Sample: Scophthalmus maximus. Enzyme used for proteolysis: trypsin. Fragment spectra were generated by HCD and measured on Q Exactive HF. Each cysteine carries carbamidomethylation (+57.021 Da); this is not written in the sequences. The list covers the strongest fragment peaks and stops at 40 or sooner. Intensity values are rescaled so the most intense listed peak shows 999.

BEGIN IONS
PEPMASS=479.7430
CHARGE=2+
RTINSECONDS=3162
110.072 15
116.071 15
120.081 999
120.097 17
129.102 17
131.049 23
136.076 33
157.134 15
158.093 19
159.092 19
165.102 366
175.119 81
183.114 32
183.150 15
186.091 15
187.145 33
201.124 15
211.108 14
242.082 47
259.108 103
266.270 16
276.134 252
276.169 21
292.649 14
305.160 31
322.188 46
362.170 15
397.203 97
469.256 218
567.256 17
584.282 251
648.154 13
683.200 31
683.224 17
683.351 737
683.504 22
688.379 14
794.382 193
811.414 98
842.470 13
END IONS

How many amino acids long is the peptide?
Residues: 7.

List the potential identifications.
FQVDFFR [99%]

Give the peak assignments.
120.081  immonium F
158.093  y1-NH3
175.119  y1
259.108  b2-NH3
276.134  b2
305.160  y2-NH3
322.188  y2
362.170  VDF internal
397.203  y6-H2O^2
469.256  y3
567.256  y4-NH3
584.282  y4
683.351  y5
794.382  y6-NH3
811.414  y6

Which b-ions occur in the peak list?
b2.

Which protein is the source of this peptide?
Galectin (lgals3a, A0A8D3AGJ4), residues 341 to 347 (other genes whose proteins hold it: 3).